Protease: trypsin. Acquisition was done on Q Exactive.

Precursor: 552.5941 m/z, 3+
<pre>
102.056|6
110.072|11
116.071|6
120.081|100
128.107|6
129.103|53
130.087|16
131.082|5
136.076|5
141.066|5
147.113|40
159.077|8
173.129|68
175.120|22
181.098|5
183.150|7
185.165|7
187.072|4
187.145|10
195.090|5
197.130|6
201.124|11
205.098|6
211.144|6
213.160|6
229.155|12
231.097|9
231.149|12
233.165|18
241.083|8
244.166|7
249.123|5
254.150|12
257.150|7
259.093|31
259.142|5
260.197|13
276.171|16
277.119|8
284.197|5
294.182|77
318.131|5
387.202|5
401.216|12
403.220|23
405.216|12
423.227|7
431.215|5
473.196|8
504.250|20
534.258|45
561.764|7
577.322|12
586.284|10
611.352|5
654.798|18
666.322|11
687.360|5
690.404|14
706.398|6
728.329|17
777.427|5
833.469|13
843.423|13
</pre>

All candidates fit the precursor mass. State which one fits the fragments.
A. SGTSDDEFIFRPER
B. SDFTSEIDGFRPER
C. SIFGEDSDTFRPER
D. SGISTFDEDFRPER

C.

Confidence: 0.99
Matched peaks: 102.056 (immonium E), 120.081 (immonium F), 173.129 (a2), 175.120 (y1), 201.124 (b2), 387.202 (b4-H2O), 401.216 (y3), 403.220 (y6(2+)), 405.216 (b4), 504.250 (y8(2+)), 534.258 (b5), 561.764 (y9(2+)), 654.798 (y11(2+)), 687.360 (y5-NH3), 728.329 (y12(2+))